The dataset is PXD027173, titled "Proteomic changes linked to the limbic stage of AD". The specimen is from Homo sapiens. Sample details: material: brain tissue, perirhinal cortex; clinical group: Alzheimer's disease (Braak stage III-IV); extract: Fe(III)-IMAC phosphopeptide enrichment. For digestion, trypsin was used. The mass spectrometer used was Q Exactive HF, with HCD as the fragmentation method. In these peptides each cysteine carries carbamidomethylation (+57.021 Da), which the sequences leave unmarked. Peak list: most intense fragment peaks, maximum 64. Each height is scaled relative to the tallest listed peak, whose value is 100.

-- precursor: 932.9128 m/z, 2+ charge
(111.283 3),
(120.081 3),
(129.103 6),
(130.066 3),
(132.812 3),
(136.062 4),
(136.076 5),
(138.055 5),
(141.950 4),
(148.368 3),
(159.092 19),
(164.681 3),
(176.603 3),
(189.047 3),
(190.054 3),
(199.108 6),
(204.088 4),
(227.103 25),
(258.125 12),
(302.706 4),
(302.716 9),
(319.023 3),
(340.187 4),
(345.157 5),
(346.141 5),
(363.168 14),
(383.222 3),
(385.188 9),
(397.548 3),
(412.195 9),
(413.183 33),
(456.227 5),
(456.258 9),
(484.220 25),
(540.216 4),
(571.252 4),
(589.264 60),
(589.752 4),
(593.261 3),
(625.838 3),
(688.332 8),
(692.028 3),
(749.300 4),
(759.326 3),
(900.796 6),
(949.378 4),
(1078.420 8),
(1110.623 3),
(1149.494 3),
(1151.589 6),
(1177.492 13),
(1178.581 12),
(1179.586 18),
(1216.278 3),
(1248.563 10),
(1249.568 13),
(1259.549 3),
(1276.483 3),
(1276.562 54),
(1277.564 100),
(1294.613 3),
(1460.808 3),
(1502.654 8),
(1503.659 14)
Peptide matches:
  DRAS[+79.9663]PAAAEEVVPEWAS: high
Molecular formula: C77H118N21O31P | Theoretical neutral mass: 1863.8040 Da | Mass error: +3.8 ppm | Matched intensity: 50% | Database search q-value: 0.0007 | Protein match: Synaptopodin (SYNPO, Q8N3V7)
Annotation: immonium W 159.092, y3-H2O 345.157, y3 363.168, b4-H3PO4 412.195, internal-PEW 413.183, internal-PEWA 484.220, y5-H2O 571.252, y5 589.264, y6 688.332, b7 749.300, b9 949.378, b10 1078.420, a11 1149.494, b11 1177.492, b12-H3PO4 1178.581, a12 1248.563, a12 13C 1249.568, b12 1276.562, b14 1502.654, b14 13C 1503.659